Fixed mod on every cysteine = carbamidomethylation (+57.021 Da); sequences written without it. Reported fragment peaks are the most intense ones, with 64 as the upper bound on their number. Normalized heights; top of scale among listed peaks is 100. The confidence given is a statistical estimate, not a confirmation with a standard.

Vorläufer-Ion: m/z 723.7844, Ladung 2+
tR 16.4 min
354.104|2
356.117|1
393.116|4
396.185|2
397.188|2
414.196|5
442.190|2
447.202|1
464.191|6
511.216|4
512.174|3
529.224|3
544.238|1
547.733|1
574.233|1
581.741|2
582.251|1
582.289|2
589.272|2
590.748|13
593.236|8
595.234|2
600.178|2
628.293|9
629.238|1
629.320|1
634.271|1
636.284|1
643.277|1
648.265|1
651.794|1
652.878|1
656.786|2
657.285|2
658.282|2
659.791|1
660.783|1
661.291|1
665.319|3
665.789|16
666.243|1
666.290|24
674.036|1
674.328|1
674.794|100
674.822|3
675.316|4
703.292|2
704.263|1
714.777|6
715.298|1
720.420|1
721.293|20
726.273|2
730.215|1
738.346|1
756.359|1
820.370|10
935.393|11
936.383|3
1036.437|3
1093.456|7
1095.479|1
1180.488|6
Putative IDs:
- S(+79.97)VSGTDVQEECR [almost certain, 98%]
Molecular formula: C52H88N17O27PS | Mass error: +3.4 ppm | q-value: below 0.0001 | Protein: Nuclear autoantigenic sperm protein (NASP, P49321) | Residues: 244-255 | Taxon: Homo sapiens
Peak assignments: b3+ at 354.104, b4-H2O+ at 393.116, b5-H3PO4+ at 414.196, y3+ at 464.191, b5+ at 512.174, b6-H3PO4+ at 529.224, y10-H2O++ at 581.741, y10++ at 590.748, y4+ at 593.236, b7-H3PO4+ at 628.293, precursor-H3PO4++ at 674.794, y5-H2O+ at 703.292, y5-NH3+ at 704.263, precursor-H2O++ at 714.777, y5+ at 721.293, b7+ at 726.273, b8-H3PO4+ at 756.359, y6+ at 820.370, y7+ at 935.393, y8+ at 1036.437, y9+ at 1093.456, y10+ at 1180.488

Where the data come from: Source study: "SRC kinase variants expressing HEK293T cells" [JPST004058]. In terms of species, the sample is from Homo sapiens. Protease for the digest: trypsin.